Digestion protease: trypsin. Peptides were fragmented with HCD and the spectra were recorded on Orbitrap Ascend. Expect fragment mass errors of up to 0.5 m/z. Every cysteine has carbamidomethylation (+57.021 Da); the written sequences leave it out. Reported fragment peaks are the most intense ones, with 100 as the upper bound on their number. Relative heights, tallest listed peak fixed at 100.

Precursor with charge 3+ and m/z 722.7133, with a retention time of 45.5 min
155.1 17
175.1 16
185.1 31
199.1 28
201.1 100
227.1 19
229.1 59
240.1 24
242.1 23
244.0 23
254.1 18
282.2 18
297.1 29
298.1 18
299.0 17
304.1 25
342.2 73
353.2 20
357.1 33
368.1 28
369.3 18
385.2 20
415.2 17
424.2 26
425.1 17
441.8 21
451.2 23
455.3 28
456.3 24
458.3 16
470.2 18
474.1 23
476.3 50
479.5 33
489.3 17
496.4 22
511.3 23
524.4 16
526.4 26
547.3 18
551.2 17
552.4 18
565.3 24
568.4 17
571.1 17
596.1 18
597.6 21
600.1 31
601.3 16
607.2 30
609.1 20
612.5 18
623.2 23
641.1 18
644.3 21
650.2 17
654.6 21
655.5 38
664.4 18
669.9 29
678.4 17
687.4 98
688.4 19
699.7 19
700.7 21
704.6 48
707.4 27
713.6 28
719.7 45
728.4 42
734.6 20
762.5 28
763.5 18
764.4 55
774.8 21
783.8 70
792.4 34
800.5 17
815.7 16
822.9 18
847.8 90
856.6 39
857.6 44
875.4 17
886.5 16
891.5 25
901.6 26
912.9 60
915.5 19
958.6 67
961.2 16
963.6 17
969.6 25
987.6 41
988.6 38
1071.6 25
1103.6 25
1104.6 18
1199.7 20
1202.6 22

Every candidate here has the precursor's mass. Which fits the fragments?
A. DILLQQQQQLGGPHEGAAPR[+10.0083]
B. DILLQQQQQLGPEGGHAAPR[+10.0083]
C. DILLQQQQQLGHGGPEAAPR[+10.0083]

C
Counting the matched b and y ions gives 20 for A, 20 for B and 23 for C.

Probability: 0.99
Peak assignments:
185.1 y1
201.1 a2
229.1 b2
282.2 y2
342.2 b3
353.2 y3
424.2 y4
455.3 b4
600.1 y12++
664.4 y13++
707.4 y7
728.4 y14++
764.4 y8
792.4 y15++
856.6 y16++
901.6 y9
912.9 y17++
958.6 y10
969.6 y18++
1071.6 y11
1199.7 y12